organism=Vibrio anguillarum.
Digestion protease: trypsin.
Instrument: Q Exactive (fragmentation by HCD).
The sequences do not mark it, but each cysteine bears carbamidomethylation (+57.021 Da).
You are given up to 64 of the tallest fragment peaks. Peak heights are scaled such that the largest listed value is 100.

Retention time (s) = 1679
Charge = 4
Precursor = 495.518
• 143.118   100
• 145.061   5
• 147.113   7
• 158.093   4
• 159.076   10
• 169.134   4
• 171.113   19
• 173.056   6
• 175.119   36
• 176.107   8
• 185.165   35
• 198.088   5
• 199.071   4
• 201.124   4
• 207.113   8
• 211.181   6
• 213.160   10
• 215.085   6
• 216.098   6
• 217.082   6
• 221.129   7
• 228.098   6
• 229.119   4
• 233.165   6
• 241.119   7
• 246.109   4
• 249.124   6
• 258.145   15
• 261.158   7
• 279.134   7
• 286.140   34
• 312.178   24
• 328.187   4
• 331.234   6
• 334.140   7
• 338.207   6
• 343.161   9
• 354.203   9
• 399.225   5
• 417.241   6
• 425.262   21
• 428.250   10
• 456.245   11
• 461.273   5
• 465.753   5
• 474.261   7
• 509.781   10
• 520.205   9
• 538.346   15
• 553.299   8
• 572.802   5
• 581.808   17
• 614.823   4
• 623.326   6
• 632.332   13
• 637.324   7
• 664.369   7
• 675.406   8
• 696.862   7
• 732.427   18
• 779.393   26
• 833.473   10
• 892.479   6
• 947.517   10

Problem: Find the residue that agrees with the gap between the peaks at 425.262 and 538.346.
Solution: That is a gap of 113.084, so it matches leucine or isoleucine (L/I) (residue mass 113.084).

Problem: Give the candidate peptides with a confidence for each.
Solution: GIDGLLFTGSANTGHLLHR
How sure: 0.99
Close rivals: n/a

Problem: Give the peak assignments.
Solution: a2 = 143.118, y1 = 175.119, b3 = 286.140, y2 = 312.178, y3 = 425.262, b2 = 171.113, y6 = 732.427, y11^2+ = 581.808, y4 = 538.346, a3 = 258.145, y12^2+ = 632.332, b5 = 456.245, y9^2+ = 509.781, TG internal = 159.076, y8 = 947.517, a5 = 428.250, y7 = 833.473, b4 = 343.161, y10^2+ = 553.299, y5 = 675.406, y13-H2O^2+ = 696.862, FT-CO internal = 221.129, y8^2+ = 474.261, LF internal = 261.158, TGS-H2O internal = 228.098, DG internal = 173.056, LF-CO internal = 233.165, y5^2+ = 338.207, y7^2+ = 417.241, NT internal = 216.098, FT internal = 249.124, y12-H2O^2+ = 623.326, GS internal = 145.061, IDGL internal = 399.225, y8-NH3^2+ = 465.753, y11-H2O^2+ = 572.802, NT-H2O internal = 198.088, ID-CO internal = 201.124, TGS internal = 246.109, y1-NH3 = 158.093, ID internal = 229.119